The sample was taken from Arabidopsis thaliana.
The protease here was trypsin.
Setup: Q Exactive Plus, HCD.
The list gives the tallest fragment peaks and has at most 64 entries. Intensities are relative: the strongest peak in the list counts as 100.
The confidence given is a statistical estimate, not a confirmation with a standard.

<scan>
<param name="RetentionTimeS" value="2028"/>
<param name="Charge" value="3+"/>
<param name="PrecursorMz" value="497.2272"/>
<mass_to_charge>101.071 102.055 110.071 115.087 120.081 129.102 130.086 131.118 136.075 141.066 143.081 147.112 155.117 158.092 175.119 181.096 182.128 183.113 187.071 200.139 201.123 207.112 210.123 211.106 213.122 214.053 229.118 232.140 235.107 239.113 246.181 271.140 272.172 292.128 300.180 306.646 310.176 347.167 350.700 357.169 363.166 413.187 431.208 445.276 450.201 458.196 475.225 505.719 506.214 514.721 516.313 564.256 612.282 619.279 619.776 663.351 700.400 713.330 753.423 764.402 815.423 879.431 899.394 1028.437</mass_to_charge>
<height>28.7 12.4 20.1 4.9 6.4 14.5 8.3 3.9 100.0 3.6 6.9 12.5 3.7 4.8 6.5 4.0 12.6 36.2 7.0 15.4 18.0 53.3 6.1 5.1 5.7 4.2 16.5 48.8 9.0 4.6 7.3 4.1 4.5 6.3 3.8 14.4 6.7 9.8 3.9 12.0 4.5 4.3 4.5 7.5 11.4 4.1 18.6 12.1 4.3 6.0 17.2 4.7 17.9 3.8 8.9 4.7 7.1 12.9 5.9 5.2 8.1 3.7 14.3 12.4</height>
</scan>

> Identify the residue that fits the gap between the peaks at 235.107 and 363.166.
Taking the difference yields 128.059, in agreement with glutamine (Q), residue mass 128.059.

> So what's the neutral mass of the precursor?
Taking the proton mass 1.00728 off the m/z and then multiplying by 3 gives 1488.660 Da.

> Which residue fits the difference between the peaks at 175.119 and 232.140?
The gap is 57.021, which matches glycine (G), residue mass 57.021.

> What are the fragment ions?
y1 = 175.119 | y2 = 232.140 | y3 = 347.167 | y4 = 475.225 | y5 = 612.282 | y5²⁺ = 306.646 | y6 = 713.330 | y6²⁺ = 357.169 | y8 = 899.394 | y8²⁺ = 450.201 | y9 = 1028.437 | y9²⁺ = 514.721 | y10²⁺ = 564.256 | b2 = 235.107 | b3 = 363.166 | y1-NH3 = 158.092 | y4-NH3 = 458.196 | y9-H2O²⁺ = 505.719 | y9-NH3²⁺ = 506.214 | y11-H2O²⁺ = 619.279 | y11-NH3²⁺ = 619.776 | a2 = 207.112 | internal-EG = 187.071 | internal-VE-CO = 201.123 | internal-VE-H2O = 211.106 | internal-VE = 229.118 | internal-TH = 239.113 | internal-YQ = 292.128 | immonium Q = 101.071 | immonium E = 102.055 | immonium H = 110.071 | immonium Y = 136.075

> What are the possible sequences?
AYQVEGETHQDGR - 0.99

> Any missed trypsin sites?
There are none.

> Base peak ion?
Ion: immonium Y. m/z: 136.075. Corresponds to the immonium ion of tyrosine.

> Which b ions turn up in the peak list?
b2 and b3.